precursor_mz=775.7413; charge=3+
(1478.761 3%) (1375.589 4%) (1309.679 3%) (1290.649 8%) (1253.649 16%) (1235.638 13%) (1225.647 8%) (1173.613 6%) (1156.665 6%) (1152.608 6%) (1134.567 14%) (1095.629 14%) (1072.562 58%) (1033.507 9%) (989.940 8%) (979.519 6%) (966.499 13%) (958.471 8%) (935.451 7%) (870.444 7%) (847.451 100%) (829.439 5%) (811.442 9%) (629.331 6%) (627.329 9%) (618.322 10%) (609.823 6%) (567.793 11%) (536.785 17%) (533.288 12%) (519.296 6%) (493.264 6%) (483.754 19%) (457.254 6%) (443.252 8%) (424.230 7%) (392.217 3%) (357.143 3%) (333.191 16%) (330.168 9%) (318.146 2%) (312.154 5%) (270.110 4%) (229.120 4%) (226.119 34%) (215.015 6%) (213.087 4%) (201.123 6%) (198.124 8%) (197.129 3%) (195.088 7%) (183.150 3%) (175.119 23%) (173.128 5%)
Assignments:
392.217 y4
493.264 y5 +T
847.451 y9
424.230 y9²⁺
1072.562 y11 +PQ
536.785 y11²⁺
1173.613 y12 +T
966.499 b9
483.754 b9²⁺
533.288 b10²⁺ +V
1152.608 b11 +S
1253.649 b12 +T
627.329 b12²⁺
1478.761 b14 +PQ
829.439 y9-H2O
226.119 b2-H2O
567.793 b11-H2O²⁺
1235.638 b12-H2O
618.322 b12-H2O²⁺
1225.647 a12
173.128 internal-LS-CO
201.123 internal-LS
213.087 internal-PD
270.110 internal-GPD
312.154 internal-PDV
357.143 internal-SGPD
Top candidate: DKRPLSGPDVSTPQPGSLTSGTK
ID confidence: 0.90
Mods: none
Intensity explained: 64%
Species: Mus musculus
Neutral mass: 2324.202 Da
Order not fixed by the main ion series: D1-D9, P13-Q14, P15-L18, S20-K23

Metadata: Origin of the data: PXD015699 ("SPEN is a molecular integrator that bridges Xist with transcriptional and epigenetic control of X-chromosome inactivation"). organism=Mus musculus. Recorded for this sample: material: nuclear extract; extract: GFP-trap immunoprecipitate. The peptides come from proteins digested with trypsin. Recorded with HCD fragmentation (instrument: Q Exactive HF-X).